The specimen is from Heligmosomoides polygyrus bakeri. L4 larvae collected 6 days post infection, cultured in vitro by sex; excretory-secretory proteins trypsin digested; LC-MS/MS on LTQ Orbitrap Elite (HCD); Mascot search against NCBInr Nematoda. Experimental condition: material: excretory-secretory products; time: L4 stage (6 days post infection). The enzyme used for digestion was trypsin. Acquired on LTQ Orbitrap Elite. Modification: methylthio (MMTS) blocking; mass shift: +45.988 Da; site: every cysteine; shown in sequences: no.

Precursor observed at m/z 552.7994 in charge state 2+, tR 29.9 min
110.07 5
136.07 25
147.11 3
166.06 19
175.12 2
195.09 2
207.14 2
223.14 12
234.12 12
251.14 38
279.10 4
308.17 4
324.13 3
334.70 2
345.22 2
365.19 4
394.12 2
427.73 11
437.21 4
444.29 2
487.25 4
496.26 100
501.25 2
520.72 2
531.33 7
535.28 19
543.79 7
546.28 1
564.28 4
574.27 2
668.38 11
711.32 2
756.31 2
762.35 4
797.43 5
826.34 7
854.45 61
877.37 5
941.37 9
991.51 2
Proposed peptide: IHGEHSVIGR [near certain]
Modifications: none | Chemical formula: C47H77N17O14 | Mass error: +0.6 ppm | Share of listed intensity explained: 56% | Cleavages seen: 8 of 9 | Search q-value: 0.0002 | From protein: Superoxide dismutase [Cu-Zn] (HPBE_LOCUS362, A0A183F2J9) | Residues: 107-116 | Taxon: Heligmosomoides polygyrus | Observed mass: 1103.584 Da
Fragment ions:
110.07 5 immonium H
136.07 25 unknown
147.11 3 unknown
166.06 19 unknown
175.12 2 y1
195.09 2 int. HG
207.14 2 unknown
223.14 12 unknown
234.12 12 unknown
251.14 38 unknown
279.10 4 unknown
308.17 4 b3
324.13 3 int. HGE
334.70 2 y6^2
345.22 2 y3
365.19 4 unknown
394.12 2 unknown
427.73 11 y8^2
437.21 4 b4
444.29 2 y4
487.25 4 y9-18^2
496.26 100 y9^2
501.25 2 unknown
520.72 2 unknown
531.33 7 y5
535.28 19 unknown
543.79 7 unknown
546.28 1 a5
564.28 4 unknown
574.27 2 b5
668.38 11 y6
711.32 2 unknown
756.31 2 unknown
762.35 4 unknown
797.43 5 y7
826.34 7 unknown
854.45 61 y8
877.37 5 unknown
941.37 9 unknown
991.51 2 y9
Likely interfering peptide: YDDM[Oxidation]AQSMK [z=2] - y3 at 365.19; b3 at 394.12; y5 at 564.28; y6 at 711.32; y7 at 826.34; y8 at 941.37